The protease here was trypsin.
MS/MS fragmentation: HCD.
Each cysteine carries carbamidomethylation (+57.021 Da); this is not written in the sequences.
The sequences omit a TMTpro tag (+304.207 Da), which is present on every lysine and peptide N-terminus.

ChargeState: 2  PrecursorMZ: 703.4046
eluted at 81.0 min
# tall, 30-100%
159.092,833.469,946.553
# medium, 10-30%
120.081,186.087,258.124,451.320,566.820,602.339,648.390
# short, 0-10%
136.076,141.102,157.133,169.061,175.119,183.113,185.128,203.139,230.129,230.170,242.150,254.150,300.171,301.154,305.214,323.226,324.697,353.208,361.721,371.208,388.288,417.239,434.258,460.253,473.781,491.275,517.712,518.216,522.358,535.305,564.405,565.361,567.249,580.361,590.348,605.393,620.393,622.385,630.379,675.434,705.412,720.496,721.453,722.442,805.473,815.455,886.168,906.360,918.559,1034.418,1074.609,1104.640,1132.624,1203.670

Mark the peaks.
m/z 159.092: imm(W)
m/z 185.128: y2-H2O
m/z 186.087: internal GQ
m/z 203.139: y2
m/z 230.129: internal WA-CO
m/z 242.150: internal QI
m/z 258.124: internal WA
m/z 300.171: internal IW
m/z 305.214: tag ion
m/z 371.208: internal IWA
m/z 434.258: b1
m/z 460.253: y4
m/z 535.305: b2
m/z 620.393: a3
m/z 630.379: b3-H2O
m/z 648.390: b3
m/z 705.412: b4
m/z 805.473: a5
m/z 815.455: b5-H2O
m/z 833.469: b5
m/z 918.559: a6
m/z 946.553: b6
m/z 1104.640: a7
m/z 1132.624: b7
m/z 1203.670: b8

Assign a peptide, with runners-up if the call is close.
ETLGQIWALA, confident, 99%

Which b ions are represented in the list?
b1, b2, b3, b4, b5, b6, b7 and b8.

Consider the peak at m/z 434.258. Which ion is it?
m/z 434.258 is labelled b1, which refers to the first residue (E), charge 1+.